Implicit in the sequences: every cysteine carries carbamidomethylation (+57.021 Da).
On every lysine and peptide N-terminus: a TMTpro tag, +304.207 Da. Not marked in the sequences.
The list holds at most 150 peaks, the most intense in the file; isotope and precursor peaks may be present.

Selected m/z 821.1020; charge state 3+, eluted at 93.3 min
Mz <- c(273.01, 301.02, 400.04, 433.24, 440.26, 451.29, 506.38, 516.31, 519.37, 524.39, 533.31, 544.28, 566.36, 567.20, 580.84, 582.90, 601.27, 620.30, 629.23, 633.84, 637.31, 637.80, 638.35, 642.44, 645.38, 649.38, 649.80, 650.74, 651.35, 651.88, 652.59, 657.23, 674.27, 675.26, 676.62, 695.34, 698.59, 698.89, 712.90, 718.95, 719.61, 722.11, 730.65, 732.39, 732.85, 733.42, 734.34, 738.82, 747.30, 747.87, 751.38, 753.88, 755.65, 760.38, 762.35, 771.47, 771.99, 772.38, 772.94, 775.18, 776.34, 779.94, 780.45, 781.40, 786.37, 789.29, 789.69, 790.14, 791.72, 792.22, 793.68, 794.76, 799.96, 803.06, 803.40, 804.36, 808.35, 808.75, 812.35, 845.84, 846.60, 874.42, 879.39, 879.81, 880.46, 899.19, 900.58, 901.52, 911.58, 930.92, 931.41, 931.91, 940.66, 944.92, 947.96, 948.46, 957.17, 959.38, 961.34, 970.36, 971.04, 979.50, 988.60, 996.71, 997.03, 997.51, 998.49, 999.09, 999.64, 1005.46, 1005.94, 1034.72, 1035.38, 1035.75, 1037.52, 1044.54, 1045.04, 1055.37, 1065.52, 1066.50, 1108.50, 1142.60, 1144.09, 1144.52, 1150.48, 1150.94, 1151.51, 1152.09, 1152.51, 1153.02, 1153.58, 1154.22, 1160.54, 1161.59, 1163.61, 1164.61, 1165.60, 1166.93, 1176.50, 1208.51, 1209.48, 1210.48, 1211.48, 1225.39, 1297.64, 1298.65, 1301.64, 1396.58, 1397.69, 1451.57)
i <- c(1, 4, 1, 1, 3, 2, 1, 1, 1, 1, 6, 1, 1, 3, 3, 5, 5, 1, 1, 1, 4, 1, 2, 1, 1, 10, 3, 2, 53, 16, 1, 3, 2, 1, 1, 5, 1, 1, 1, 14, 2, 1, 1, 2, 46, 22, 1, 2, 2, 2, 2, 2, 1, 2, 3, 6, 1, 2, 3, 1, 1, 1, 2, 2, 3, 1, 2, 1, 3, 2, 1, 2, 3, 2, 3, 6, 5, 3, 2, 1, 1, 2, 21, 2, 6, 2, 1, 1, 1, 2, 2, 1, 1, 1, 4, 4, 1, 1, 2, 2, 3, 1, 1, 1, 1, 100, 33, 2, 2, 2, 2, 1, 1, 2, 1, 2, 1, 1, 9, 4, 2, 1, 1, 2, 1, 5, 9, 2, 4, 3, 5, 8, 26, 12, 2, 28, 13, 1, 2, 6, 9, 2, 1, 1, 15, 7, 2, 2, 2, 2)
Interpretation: FDAGLAWVHYPEGLGGLGAAR
Certainty: 0.99
Elemental formula: C108[13C]7H170N28[15N]2O30
Share of listed intensity explained: 57%
Bonds covered: 11 of 20
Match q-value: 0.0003
From protein: Putative acyl-CoA dehydrogenase (KY5_0787c, A0A291Q2U4)
Protein's organism: Streptomyces formicae
Fragment annotation: 567.20 b2, 580.84 y12 2+, 601.27 y7, 649.38 y13 2+, 651.35 b9 2+, 695.34 b4, 732.85 b10 2+, 771.47 y9, 781.40 b11 2+, 808.35 b5, 879.39 b6, 947.96 y19 2+, 997.51 y11, 998.49 y11 isotope, 1065.52 b7, 1066.50 b7 isotope, 1160.54 y12, 1161.59 y12 isotope, 1164.61 b8, 1165.60 b8 isotope, 1297.64 y13, 1298.65 y13 isotope, 1301.64 b9

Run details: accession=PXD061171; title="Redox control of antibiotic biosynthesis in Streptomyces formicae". Organism: Streptomyces formicae. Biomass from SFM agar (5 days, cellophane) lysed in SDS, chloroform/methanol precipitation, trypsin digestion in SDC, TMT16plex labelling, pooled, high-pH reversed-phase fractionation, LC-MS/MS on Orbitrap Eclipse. The sample: material: whole-cell biomass; medium: SFM agar; time: 5 days growth. Peptides were produced with trypsin as the protease. Which instrument and fragmentation? Orbitrap Eclipse and CID. Expect fragment mass errors of up to 0.5 m/z.